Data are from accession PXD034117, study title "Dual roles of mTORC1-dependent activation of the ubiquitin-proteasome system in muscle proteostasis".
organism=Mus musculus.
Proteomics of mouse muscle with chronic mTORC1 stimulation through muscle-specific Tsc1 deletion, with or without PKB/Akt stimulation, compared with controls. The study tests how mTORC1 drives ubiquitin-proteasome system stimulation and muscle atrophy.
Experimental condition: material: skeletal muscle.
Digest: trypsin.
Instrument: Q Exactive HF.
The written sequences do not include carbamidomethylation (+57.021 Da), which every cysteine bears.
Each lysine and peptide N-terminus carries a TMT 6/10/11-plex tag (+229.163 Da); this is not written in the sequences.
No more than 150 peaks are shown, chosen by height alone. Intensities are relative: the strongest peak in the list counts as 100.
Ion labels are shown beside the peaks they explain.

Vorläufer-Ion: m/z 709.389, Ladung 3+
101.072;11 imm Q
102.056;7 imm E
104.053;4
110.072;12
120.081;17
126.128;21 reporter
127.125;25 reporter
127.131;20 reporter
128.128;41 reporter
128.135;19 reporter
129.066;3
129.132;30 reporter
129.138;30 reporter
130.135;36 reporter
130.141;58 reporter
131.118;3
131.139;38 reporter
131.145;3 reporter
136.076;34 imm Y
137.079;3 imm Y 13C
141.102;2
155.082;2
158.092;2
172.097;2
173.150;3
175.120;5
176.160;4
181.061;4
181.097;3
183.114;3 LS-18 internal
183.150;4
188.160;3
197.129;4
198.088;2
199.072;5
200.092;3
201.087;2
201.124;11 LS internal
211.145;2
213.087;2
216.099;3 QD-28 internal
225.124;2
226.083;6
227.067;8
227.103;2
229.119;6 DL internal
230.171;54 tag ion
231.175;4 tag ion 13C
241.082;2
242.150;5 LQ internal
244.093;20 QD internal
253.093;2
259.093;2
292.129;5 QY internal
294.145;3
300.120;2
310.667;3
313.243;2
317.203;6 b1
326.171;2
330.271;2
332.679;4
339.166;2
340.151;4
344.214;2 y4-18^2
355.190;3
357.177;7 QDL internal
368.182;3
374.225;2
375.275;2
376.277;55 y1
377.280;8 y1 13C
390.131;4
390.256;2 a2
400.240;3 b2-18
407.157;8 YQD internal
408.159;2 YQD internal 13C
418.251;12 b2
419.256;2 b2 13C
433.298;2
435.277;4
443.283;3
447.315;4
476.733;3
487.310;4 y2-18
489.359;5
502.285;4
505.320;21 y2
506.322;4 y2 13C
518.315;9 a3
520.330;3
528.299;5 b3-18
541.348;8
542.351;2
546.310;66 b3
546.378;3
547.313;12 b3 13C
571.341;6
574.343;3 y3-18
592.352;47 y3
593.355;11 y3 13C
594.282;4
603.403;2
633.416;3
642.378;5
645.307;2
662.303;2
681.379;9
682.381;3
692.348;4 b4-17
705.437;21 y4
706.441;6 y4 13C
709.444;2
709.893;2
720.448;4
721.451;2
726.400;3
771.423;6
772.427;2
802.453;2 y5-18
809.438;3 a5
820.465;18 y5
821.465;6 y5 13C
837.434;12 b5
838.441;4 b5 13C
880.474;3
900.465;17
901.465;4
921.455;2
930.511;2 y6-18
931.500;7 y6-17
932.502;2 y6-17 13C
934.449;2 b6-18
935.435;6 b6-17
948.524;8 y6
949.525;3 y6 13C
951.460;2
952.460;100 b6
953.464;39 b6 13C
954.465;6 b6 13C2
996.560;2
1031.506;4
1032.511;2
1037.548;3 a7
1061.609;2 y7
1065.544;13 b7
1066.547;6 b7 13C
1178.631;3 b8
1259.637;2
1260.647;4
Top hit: STQYQDLLQDLSEK (99%)
Modified residues: only the fixed ones | Molecular formula: C87[13C]8H154N20[15N]2O32 | Protein match: Microtubule-actin cross-linking factor 1, isoforms 1/2/3/4 (Macf1, Q9QXZ0) | Location: 4649-4662 | Organism: Mus musculus | Order taken from the database: Y4-Q5